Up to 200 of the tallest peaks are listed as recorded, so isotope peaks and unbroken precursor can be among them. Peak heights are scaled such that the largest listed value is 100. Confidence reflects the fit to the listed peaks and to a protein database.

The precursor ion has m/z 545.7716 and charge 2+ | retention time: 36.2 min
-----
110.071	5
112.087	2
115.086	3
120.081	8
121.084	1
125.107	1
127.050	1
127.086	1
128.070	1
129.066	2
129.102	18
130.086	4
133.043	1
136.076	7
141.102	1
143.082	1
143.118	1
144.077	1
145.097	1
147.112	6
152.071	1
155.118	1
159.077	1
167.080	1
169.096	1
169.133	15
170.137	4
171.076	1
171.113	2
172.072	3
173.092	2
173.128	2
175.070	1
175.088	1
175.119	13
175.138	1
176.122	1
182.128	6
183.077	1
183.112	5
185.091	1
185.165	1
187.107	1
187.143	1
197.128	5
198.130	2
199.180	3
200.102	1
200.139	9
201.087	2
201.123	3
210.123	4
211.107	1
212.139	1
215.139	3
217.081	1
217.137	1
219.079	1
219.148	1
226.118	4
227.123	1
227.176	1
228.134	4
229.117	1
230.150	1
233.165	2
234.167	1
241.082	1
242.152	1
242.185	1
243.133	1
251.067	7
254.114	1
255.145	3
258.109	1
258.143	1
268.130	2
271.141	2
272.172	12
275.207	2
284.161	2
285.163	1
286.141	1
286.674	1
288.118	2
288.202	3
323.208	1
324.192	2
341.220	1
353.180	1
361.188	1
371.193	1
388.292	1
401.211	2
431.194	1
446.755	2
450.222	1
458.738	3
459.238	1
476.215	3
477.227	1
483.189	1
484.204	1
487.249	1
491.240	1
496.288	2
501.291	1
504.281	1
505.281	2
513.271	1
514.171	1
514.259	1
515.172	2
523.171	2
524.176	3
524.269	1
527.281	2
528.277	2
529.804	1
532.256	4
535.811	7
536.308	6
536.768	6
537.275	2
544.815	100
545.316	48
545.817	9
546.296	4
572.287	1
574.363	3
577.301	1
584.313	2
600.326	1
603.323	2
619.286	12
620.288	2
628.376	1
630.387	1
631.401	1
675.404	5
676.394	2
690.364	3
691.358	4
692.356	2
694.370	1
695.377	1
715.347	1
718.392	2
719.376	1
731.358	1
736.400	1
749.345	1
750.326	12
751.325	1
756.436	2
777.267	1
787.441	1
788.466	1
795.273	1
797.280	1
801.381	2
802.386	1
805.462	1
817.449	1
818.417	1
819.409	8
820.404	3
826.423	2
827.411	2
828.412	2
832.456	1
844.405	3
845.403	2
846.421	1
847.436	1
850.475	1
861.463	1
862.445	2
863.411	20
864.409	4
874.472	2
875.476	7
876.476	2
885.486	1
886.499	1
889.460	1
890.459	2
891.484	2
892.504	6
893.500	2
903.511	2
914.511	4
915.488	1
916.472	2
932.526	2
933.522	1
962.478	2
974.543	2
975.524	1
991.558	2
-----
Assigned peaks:
112.09  imm(R-NH3)
175.12  y1
176.12  y1 iso1
200.14  a2
210.12  b2-H2O
211.11  b2-NH3
228.13  b2
255.15  y2-NH3
272.17  y2
323.21  b3-H2O
324.19  b3-NH3
341.22  b3
401.21  y3
532.26  y4
536.77  p-H2O^2+
537.28  p-H2O^2+ iso1
619.29  y5
620.29  y5 iso1
750.33  y6
751.33  y6 iso1
863.41  y7
864.41  y7 iso1
962.48  y8
Interpretation: QVLMSMEPR
Confidence in the match: 0.99
Runners-up: none
PTMs: none | Molecular formula: C45H79N13O14S2 | Monoisotopic mass: 1089.5311 Da | Precursor mass error: -2.2 ppm | Backbone bonds with an ion: 8 of 8 | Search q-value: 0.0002 | Measured neutral mass: 1089.529 Da

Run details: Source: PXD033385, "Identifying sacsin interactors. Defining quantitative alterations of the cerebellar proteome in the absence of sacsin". The study's record names Homo sapiens and Mus musculus. Conditions of this sample: strain: C57BL/6; material: cerebellum; genotype: Sacs knockout; extract: whole tissue lysate (8 M urea); method: Orbitrap Exploris 480. Protein cleavage by trypsin. Tandem mass spectra were obtained by HCD.